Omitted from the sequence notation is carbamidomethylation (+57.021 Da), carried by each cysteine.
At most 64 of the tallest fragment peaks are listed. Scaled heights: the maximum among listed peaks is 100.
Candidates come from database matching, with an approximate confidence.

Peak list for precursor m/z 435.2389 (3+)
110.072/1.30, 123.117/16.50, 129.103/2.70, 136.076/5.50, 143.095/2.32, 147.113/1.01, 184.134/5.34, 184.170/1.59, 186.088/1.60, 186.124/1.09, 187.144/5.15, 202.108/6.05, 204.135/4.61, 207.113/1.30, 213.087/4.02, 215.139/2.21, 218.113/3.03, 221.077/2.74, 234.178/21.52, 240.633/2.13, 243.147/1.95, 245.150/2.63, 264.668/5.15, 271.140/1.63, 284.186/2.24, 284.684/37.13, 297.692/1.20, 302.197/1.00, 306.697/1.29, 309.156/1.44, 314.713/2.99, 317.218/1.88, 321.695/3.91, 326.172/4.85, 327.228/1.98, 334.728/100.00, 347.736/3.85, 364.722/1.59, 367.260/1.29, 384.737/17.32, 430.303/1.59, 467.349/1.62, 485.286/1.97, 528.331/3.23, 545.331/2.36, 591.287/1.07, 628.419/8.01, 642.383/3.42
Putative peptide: YK[GG]GQAPDLIGK
Match probability: 0.90
Other candidates: none in contention
Calculated mass: 1302.6932 Da | Precursor error: +1.3 ppm | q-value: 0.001 | Source protein: Probable E3 ubiquitin-protein ligase HERC1 (HERC1, Q15751) | Stretches of unproven order: Y1-Q4
Peak identities: y1+ (147.113), y2+ (204.135), y3+ (317.218), y4+ (430.303), y5+ (545.331), y6+ (642.383), y6++ (321.695), b4+ (591.287), y1-H2O+ (129.103), y2-H2O+ (186.124), imm. Y (136.076)

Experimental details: The sample was prepared from Homo sapiens. The sample: strain: U2OS; material: cells; treatment: MG132 (proteasome inhibitor); dose: 10 µM; time: 4 h; medium: DMEM with 10% fetal bovine serum; extract: diGly (K-ε-GG) antibody enrichment; fraction: pool P2. Enzyme used for proteolysis: trypsin. Acquisition details: instrument Q Exactive, fragmentation HCD.